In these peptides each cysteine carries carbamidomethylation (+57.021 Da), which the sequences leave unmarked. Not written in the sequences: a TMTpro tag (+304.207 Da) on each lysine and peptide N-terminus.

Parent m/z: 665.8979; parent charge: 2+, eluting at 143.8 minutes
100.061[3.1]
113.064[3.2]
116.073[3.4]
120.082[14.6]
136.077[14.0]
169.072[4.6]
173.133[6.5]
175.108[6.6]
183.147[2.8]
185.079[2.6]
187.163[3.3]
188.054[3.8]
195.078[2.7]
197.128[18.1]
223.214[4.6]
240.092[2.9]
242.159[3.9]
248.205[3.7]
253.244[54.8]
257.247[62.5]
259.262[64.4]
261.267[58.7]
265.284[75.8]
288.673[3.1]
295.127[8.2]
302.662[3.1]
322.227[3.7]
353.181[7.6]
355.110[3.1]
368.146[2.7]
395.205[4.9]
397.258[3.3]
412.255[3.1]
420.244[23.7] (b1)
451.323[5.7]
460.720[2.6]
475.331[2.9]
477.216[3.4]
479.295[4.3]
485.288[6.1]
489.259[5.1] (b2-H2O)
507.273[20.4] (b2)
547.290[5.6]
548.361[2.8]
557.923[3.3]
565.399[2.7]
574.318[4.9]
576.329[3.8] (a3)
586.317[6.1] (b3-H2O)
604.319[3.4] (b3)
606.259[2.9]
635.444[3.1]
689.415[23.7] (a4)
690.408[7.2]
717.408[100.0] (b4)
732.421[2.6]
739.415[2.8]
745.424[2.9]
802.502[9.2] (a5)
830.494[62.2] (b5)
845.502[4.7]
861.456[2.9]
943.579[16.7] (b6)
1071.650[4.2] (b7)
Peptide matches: {"DSPLLLQQI": "98%"}
Formula: C54[13C]7H104N12[15N]2O18
Mass error: -1.2 ppm
Neutral mass: 1329.781 Da
Order not fixed by the main ion series: Q8-I9

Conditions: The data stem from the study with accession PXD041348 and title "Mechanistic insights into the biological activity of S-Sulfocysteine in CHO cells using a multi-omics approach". Material from Cricetulus griseus was analysed. Experimental condition: run type: fraction series; strain: CHO-K1 GS; material: cells; extract: tryptic peptides, high pH reversed-phase fraction; fraction: fraction 2. Cleavage enzyme: trypsin. Measurements were performed with timsTOF Pro as the instrument.